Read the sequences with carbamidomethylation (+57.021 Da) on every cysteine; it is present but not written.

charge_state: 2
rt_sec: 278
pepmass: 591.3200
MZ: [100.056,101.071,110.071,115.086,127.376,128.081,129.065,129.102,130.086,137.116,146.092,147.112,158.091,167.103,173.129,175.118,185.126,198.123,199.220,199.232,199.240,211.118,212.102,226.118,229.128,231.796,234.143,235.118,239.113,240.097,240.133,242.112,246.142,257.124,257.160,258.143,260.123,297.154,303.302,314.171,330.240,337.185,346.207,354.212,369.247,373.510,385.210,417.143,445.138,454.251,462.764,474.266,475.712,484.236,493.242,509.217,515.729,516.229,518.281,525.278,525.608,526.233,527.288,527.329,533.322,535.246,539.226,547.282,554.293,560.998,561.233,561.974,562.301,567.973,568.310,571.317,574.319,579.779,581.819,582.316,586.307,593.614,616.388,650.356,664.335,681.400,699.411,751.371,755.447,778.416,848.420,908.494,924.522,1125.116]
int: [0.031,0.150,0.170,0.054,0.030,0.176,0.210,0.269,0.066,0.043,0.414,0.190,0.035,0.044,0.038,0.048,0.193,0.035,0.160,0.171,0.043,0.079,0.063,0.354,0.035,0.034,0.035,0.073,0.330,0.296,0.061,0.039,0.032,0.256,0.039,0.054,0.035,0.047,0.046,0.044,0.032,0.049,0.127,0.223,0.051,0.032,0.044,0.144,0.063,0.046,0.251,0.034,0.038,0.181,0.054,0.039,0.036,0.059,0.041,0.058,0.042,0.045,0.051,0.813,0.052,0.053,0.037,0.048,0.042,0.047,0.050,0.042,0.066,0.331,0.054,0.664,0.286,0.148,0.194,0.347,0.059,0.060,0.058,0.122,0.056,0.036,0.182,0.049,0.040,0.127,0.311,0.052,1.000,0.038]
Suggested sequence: QQPQKPQAQK via the M+1 peak 90%
Elemental formula: C50H85N17O16
Explained intensity: 43%
Cleavages seen: 6 of 9
Order not fixed by the main ion series: P3-Q4, A8-Q9
Peak labels:
mz,ion
924.522,y8+
571.317,y5+
582.316,p-H2O++ isotope
239.113,b2-H2O+
240.097,b2-NH3+
129.102,y1-H2O+
257.124,b2+
462.764,y8++
354.212,PQK internal
581.819,p-H2O++
147.112,y1+
699.411,y6+
101.071,a1+
346.207,y3+
650.356,PQKPQA internal
130.086,y1-NH3+
258.143,y2-NH3+
297.154,b5-NH3++
454.251,y8-NH3++
554.293,y5-NH3+
518.281,y9-NH3++
257.160,y2-H2O+
229.128,a2+
474.266,y4+

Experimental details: This sample is of Homo sapiens origin. Recorded for this sample: strain: HEK293; material: cells; extract: total proteome; method: SILAC labelling; fraction: 02. Peptides were produced with trypsin as the protease. Precursors were fragmented using HCD.